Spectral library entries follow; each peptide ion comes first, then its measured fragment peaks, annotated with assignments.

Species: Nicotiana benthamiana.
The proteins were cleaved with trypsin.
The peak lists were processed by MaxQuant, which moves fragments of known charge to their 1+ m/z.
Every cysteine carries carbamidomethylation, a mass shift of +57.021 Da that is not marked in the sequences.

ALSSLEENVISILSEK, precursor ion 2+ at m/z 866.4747
101.071 <22>
106.069 <14>
120.081 <100>
120.159 <13>
121.405 <12>
124.299 <15>
127.560 <13>
129.102 <47> = y1-H2O
130.065 <13>
130.086 <29> = y1-NH3
136.076 <100>
140.538 <14>
142.249 <14>
143.516 <14>
143.720 <15>
147.113 <63> = y1
153.419 <17>
157.133 <48> = a2
159.092 <23>
169.098 <15>
172.417 <14>
185.128 <50> = b2
197.128 <16>
201.123 <44>
211.101 <15>
211.108 <27>
219.304 <17>
226.441 <15>
227.176 <15>
236.174 <14>
287.797 <16>
314.218 <16>
315.144 <15>
319.373 <14>
343.809 <14>
348.474 <18>
363.186 <20> = y3
365.697 <15>
452.111 <16>
476.271 <15> = y4
563.084 <21>
676.385 <22> = y6
703.957 <30>
750.369 <16>
789.471 <65> = y7
1075.403 <20>
1131.621 <26> = y10
1260.662 <35> = y11
1269.938 <16>
1486.196 <18>
1609.719 <18>
Match confidence: 0.99

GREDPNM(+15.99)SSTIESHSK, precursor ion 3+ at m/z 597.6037
102.055 <6> = Imm-E
110.072 <25> = Imm-H
129.102 <13> = y1-H2O
130.086 <6> = y1-NH3
136.076 <29>
138.055 <4>
143.118 <6>
147.076 <4> = int(SS-CO)
147.113 <13> = y1
157.061 <5> = int(SS-H2O)
171.076 <5>
175.071 <6> = int(SS)
175.119 <4>
177.102 <4> = y3-H2O^2
187.144 <8>
197.103 <4> = b2-NH3
212.103 <16> = int(PN)
213.950 <11>
213.956 <35>
214.082 <4>
214.130 <6> = b2
216.134 <5> = y2-H2O
225.098 <10> = int(SH)
234.145 <20> = y2
235.074 <7> = int(M(+15.99)S)
240.098 <4>
343.172 <5> = b3
354.140 <4> = int(ESH)
368.156 <4>
371.204 <16> = y3
376.669 <5>
440.226 <6> = y4-H2O
441.172 <4> = b4-NH3
443.180 <5> = b8-H2O^2
458.199 <79> = b4
458.236 <36> = y4
520.247 <6>
555.253 <8> = b5
560.279 <23>
569.268 <15> = y5-H2O
572.279 <8>
577.269 <12>
587.279 <64> = y5
655.304 <5>
669.295 <100> = b6
682.352 <4> = y6-H2O
700.362 <49> = y6
752.333 <7> = b7-CH4SO
770.343 <5>
783.400 <4> = y7-H2O
799.304 <10> = b7-NH3
801.410 <68> = y7
816.330 <44> = b7
822.338 <5>
835.396 <19>
852.422 <6>
870.431 <7> = y8-H2O
888.443 <57> = y8
903.367 <4> = b8
922.426 <6>
939.454 <7>
975.474 <61> = y9
1058.510 <4> = y10-CH4SO
1073.429 <4> = b10-H2O
Match confidence: 0.99

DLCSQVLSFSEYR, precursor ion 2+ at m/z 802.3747
101.071 <9> = Imm-Q
120.081 <15> = Imm-F
129.102 <8>
133.043 <53> = Imm-C(cam)
136.076 <21> = Imm-Y
147.113 <7>
157.134 <6>
171.149 <28>
172.072 <5>
175.119 <15> = y1
185.129 <9>
199.144 <41>
201.123 <29> = a2
212.915 <13>
216.098 <6> = int(SQ)
228.134 <5> = int(QV)
229.118 <19> = b2
235.108 <5> = int(SF)
246.145 <8>
248.070 <4> = int(CS)
255.109 <7>
273.119 <10>
284.197 <5>
293.113 <5> = int(EY)
298.140 <8>
312.228 <21>
338.182 <21> = y2
348.192 <4> = int(LSF)
358.118 <6> = int(CSQ-H2O)
362.203 <11>
376.129 <19> = int(CSQ)
383.265 <9>
385.172 <8>
389.149 <27> = b3
454.245 <7>
467.225 <5> = y3
475.197 <8> = int(CSQV)
475.287 <8>
546.326 <10>
554.257 <21> = y4
586.229 <5> = b5-H2O
604.240 <7> = b5
701.326 <24> = y5
703.308 <11> = b6
732.405 <11>
758.415 <4>
788.358 <77> = y6
901.442 <100> = y7
928.525 <57>
1000.510 <55> = y8
1045.564 <6>
1057.569 <15>
1066.090 <4>
1111.545 <5> = y9-NH3
1128.570 <25> = y9
1215.602 <51> = y10
1220.632 <23>
1291.668 <15>
1375.629 <11> = y11
1404.752 <6>
1559.900 <8>
1672.986 <6>
1902.056 <7>
2017.082 <21>
Match confidence: 0.99

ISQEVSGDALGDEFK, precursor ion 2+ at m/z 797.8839
101.071 <38> = Imm-Q
102.055 <5> = Imm-E
110.072 <7>
120.081 <12> = Imm-F
123.081 <6>
129.102 <23> = y1-H2O
130.065 <5>
130.086 <7> = y1-NH3
136.076 <19>
147.113 <18> = y1
157.133 <5>
159.092 <4>
171.113 <4> = int(LG)
173.128 <15> = a2
175.119 <11>
181.061 <4>
183.113 <6> = b2-H2O
187.108 <4> = int(VS)
187.144 <7>
198.087 <4> = int(SQ-H2O)
199.181 <4>
201.123 <18> = b2
212.103 <3>
215.139 <6>
216.098 <22> = int(SQ)
227.102 <4>
228.134 <7>
229.118 <6> = int(EV)
230.114 <5> = int(QE-CO)
241.082 <5>
244.165 <4>
258.108 <20> = int(QE)
285.155 <5>
294.181 <8> = y2
311.171 <17> = b3-H2O
328.114 <4>
329.182 <7> = b3
339.166 <4> = int(QEV-H2O)
340.148 <6>
345.140 <25> = int(SQE)
357.177 <9> = int(QEV)
405.214 <5> = y3-H2O
423.223 <10> = y3
426.198 <5>
427.182 <4>
430.230 <3> = a4
440.214 <3> = b4-H2O
444.209 <17> = int(SQEV)
458.225 <21> = b4
538.253 <5> = y4
557.290 <4> = b5
560.279 <11>
595.272 <26> = y5
708.356 <14> = y6
779.394 <25> = y7
894.421 <10> = y8
951.442 <35> = y9
1038.474 <100> = y10
1137.542 <44> = y11
1197.610 <7>
1248.572 <5> = y12-H2O
1266.585 <25> = y12
1376.632 <14> = y13-H2O
1481.677 <4> = y14
Match confidence: 0.99